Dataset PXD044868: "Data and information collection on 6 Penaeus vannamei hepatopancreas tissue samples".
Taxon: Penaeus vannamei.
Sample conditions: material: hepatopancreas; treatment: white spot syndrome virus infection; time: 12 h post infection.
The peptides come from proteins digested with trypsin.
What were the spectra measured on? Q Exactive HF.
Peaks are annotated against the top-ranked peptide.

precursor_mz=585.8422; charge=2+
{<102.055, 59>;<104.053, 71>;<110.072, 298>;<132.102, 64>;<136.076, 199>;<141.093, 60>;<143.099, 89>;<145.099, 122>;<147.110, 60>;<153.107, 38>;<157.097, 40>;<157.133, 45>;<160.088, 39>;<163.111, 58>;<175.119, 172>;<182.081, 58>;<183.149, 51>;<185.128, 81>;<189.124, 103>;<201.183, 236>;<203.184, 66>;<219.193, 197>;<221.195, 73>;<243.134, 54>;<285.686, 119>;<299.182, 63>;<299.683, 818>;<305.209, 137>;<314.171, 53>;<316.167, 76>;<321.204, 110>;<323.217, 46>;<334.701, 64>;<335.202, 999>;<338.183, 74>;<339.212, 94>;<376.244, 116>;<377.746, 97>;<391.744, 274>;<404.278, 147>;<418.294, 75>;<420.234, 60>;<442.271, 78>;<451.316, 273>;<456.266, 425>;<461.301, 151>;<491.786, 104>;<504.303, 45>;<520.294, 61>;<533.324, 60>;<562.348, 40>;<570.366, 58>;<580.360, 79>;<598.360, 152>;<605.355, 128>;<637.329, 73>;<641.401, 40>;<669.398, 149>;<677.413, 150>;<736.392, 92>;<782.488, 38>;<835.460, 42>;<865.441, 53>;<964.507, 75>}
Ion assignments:
- b4^2, 335.202
- b6^2, 456.266
- imm(H), 110.072
- b5^2, 391.744
- b3, 598.360
- b2, 461.301
- b4, 669.398
- b1, 404.278
- b7^2, 491.786
- y2, 189.124
- y1, 132.102
- b8^2, 520.294
- imm(E), 102.055
- a3, 570.366
- int ALE, 314.171
- a4, 641.401
- b5, 782.488
Leading candidate: [+304.2054]-VGHALEAGL
Estimated probability: 0.99
Modified residues: an iTRAQ 8-plex tag on the N-terminus
Formula: C45[13C]7H87N14[15N]O15
Precursor mass error: -1.1 ppm
Cleavages seen: 8 of 8
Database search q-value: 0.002
Source protein: Triosephosphate isomerase (TIM, K0E682)
Protein positions: 114-122
Measured neutral mass: 1169.670 Da
Termini: one end was not made by the enzyme
Order not shown by the fragments: none